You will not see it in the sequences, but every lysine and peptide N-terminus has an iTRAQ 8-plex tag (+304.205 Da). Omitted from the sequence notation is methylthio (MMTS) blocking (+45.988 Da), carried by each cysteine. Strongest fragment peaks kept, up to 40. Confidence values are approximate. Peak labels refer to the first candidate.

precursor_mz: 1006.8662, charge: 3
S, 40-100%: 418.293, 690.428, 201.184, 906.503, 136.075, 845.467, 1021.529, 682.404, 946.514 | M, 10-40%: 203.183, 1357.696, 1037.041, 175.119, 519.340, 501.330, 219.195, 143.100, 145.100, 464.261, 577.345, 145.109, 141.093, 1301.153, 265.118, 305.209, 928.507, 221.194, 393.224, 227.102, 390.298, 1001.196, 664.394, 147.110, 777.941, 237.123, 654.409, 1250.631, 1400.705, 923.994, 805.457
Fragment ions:
mz,ion
136.08,Y immonium
175.12,y1+
227.10,PE internal
237.12,TY-CO internal
265.12,TY internal
390.30,a1+
393.22,y3+
418.29,b1+
464.26,y4+
501.33,b2-H2O+
519.34,b2+
577.35,y5+
654.41,a3+
664.39,b3-H2O+
682.40,b3+
690.43,y6+
777.94,y11++
805.46,y7+
845.47,b4+
906.50,y8+
923.99,y13++
928.51,b5-H2O+
946.51,b5+
1001.20,parent-NH3+++
1021.53,y9+
1037.04,y15++
1250.63,y18++
1301.15,y19++
Peptide matches:
- LTYYTPEYETKDTDILAAFR, probability 0.99
Molecular formula: C125[13C]14H212N30[15N]2O42; Calculated mass: 3017.5847 Da; Precursor error: -2.6 ppm; Matched intensity: 73%; Backbone bonds with an ion: 15 of 19; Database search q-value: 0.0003; Stretches of unproven order: P6-E7, Y8-E9, T10-K11, A18-F19

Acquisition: In terms of species, the sample is from Triticum aestivum. Sample details: strain: near-isogenic line pair qDSI.4B.1-8; material: flag leaf; time: 7 days after anthesis; fraction: 8. enzyme=trypsin. MS/MS acquired on Q Exactive HF.